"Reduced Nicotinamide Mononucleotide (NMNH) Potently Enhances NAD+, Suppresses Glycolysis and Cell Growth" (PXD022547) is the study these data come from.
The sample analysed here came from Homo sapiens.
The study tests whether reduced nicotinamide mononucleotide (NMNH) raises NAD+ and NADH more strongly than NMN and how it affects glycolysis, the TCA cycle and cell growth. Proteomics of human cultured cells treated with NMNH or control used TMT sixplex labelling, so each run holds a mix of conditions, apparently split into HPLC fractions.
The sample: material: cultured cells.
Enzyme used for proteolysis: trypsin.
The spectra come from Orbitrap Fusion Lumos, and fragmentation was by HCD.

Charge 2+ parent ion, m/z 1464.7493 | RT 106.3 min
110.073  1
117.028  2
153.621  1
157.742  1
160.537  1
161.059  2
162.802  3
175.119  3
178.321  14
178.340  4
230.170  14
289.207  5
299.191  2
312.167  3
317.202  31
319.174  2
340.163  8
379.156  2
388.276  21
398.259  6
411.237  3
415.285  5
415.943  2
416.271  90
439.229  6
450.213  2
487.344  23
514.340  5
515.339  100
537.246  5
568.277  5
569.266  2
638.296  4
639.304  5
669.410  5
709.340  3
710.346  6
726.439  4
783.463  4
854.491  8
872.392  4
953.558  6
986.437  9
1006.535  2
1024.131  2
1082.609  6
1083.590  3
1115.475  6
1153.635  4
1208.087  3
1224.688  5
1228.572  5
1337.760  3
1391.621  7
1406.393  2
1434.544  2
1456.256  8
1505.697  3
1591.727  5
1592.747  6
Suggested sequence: [TMT6plex]-SVVPGGGAVEAALSIYLENYATSMGSR
ID confidence: 99%
Other possibilities: none close
Formula: C125[13C]4H207N32[15N]O42S | Error: -2.1 ppm | Share of listed intensity explained: 81% | Source protein: T-complex protein 1 subunit alpha (TCP1, P17987) | Measured neutral mass: 2927.484 Da | Order taken from the database: P4-G5, S14-I15, G25-S26
Peak labels:
175.119,y1
319.174,y3
450.213,y4
537.246,y5
638.296,y6
709.340,y7
872.392,y8
986.437,y9
1115.475,y10
1228.572,y11
1391.621,y12
1591.727,y14
317.202,b1
416.271,b2
515.339,b3
669.410,b5
726.439,b6
783.463,b7
854.491,b8
953.558,b9
1082.609,b10
1153.635,b11
1224.688,b12
1337.760,b13
398.259,b2-H2O
289.207,a1
388.276,a2
487.344,a3
1456.256,parent-NH3^2
340.163,internal PGGGA
439.229,internal PGGGAV
230.170,whole tag